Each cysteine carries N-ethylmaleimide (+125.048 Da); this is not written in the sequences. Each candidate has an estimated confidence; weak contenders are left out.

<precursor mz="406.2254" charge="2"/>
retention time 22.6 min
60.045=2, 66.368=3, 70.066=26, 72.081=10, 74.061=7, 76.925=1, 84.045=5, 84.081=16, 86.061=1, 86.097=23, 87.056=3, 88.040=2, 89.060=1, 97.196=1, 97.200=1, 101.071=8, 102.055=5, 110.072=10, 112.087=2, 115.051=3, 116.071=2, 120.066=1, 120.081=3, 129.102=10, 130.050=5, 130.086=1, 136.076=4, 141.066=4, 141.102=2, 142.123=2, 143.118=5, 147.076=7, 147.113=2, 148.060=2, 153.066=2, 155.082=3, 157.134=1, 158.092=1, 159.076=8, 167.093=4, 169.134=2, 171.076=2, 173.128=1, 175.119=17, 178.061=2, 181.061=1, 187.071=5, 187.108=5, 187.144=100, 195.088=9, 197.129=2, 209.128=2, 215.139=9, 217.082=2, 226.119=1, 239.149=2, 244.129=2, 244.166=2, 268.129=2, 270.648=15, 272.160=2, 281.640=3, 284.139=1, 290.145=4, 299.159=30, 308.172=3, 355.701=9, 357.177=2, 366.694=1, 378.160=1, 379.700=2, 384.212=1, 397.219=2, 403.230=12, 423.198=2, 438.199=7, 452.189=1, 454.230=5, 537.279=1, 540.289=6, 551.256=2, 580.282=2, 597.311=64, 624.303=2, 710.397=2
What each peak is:
- a1, 74.06
- Imm-L/I, 86.10
- Imm-D, 88.04
- Imm-H, 110.07
- Imm-R-NH3, 112.09
- y1-NH3, 158.09
- int(GH-CO), 167.09
- y1, 175.12
- a2, 187.14
- int(GH), 195.09
- b2-H2O, 197.13
- b2, 215.14
- a3, 244.17
- y4^2, 270.65
- b3, 272.16
- y2, 290.15
- y5^2, 299.16
- int(IGH), 308.17
- y6^2, 355.70
- precursor-H2O^2, 397.22
- y3, 403.23
- int(GHLD), 423.20
- y4, 540.29
- y5-NH3, 580.28
- y5, 597.31
- y6, 710.40
Proposed sequence: TIGHLDR
Posterior probability: 0.99
Competing matches: none
Mass error: +1.8 ppm
Bond coverage: 6 of 6
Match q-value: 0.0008
From protein: Glutamate dehydrogenase (gdh-1, Q23621)
Location: 221-227
Measured neutral mass: 810.436 Da
Cleavage: one end was not made by the enzyme

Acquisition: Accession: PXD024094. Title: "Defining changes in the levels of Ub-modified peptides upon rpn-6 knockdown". Organism: Caenorhabditis elegans. Proteolysis: trypsin. Data were collected with HCD fragmentation on Q Exactive HF.